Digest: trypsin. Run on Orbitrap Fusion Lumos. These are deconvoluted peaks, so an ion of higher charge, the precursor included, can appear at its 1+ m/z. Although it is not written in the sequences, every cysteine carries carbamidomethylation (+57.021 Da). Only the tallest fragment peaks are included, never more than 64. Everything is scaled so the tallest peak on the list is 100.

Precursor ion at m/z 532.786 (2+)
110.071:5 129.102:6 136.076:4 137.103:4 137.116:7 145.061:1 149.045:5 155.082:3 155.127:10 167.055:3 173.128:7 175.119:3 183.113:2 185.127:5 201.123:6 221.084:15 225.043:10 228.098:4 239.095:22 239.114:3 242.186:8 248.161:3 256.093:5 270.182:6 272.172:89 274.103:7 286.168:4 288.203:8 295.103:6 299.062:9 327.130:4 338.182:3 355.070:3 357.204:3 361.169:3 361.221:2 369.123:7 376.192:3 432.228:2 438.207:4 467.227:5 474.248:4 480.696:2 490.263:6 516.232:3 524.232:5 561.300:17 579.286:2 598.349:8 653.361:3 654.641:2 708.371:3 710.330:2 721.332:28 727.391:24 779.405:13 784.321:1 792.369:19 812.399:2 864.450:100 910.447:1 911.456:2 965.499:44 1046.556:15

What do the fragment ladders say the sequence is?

Since the precursor at m/z 532.786 has charge 2+, its neutral mass is 1063.557 Da.

For the y series, read from the C-terminus and start from water plus a proton (19.018):
y1 155.127: +136.109 = K(+8.01)
y2 286.168: +131.041 = M
y3 357.204: +71.036 = A
y5 598.349: +241.145 = perhaps L/I + Q (order unknown)
y6 727.391: +129.042 = E
y7 864.450: +137.059 = H
y8 965.499: +101.049 = T
Difference between MH+ and the last y ion: 99.07 = V

From a start of one proton (1.007), the b ions read from the N-terminal end:
b2 201.123: +200.116 = perhaps L/I + S, or T + V (order unknown)
b3 338.182: +137.059 = H
b4 467.227: +129.045 = E
b6 708.371: +241.144 = perhaps L/I + Q (order unknown)
b7 779.405: +71.034 = A
b8 910.447: +131.042 = M
Last b ion to whole peptide (MH+, less water): 136.11 = K(+8.01)

That gives VTHE{241.144}AMK[Label:13C(6)15N(2)]; these steps do not settle the rest.

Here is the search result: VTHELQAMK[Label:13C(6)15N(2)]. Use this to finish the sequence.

LQ accounts for the 241.144 gap (calc. 241.143).
The peptide's calculated mass is 1063.558 Da.

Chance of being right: 99%
Assignments:
110.071: H immonium
137.116: y1-H2O
155.127: y1
173.128: a2
183.113: b2-H2O
201.123: b2
286.168: y2
338.182: b3
357.204: y3
467.227: b4
474.248: y8-H2O^2
598.349: y5
708.371: b6
727.391: y6
779.405: b7
864.450: y7
910.447: b8
965.499: y8